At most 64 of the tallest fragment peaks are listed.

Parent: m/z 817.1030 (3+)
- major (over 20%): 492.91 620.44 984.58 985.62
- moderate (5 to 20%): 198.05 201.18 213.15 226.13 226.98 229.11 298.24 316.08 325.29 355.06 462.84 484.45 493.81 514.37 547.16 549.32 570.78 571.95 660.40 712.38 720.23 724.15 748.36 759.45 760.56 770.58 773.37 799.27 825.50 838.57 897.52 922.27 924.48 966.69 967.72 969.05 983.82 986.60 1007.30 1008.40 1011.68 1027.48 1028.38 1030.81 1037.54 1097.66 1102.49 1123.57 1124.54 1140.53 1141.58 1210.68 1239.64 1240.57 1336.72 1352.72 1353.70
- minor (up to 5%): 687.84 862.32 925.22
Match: DISPENNQELVLIPQVLTNNAK
Estimated probability: 99%
Alternative assignments: none close
Modified residues: none
Elemental formula: C106H177N29O37
Mass error: +0.5 ppm
Share of listed intensity explained: 61%
Protein match: tRNA-dihydrouridine synthase (Ccel_1054, B8I9F4)
Protein's organism: Ruminiclostridium cellulolyticum
Interpreted peaks: 201.18 a_2 or y_2-17 | 229.11 b_2 | 298.24 b_3-18 | 316.08 b_3 | 492.91 y_9^2+ | 514.37 b_9^2+ or a_5 | 549.32 y_10^2+ | 570.78 b_10^2+ | 620.44 b_11^2+ | 660.40 y_6 | 759.45 y_7 | 760.56 y_7 M+1 | 897.52 y_16^2+ | 984.58 y_9 | 985.62 y_9 M+1 | 1027.48 b_9 | 1028.38 b_9 M+1 | 1097.66 y_10 | 1123.57 b_10-17 | 1140.53 b_10 | 1210.68 y_11 | 1239.64 b_11 | 1240.57 b_11 M+1 | 1352.72 b_12 | 1353.70 b_12 M+1

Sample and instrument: Experimental condition: organism: Ruminiclostridium cellulolyticum + Desulfovibrio vulgaris + Methanospirillum hungatei + Methanosaeta concilii; strain: H10 + Hildenborough + JF-1 + GP6; material: cells (quad-culture cell pellet); medium: modified VM medium with 10 g/L cellulose. Proteins were digested with trypsin. Note that the data were acquired on LTQ Orbitrap Elite with HCD fragmentation. Fragment masses are of low resolution, good to about 0.5 m/z.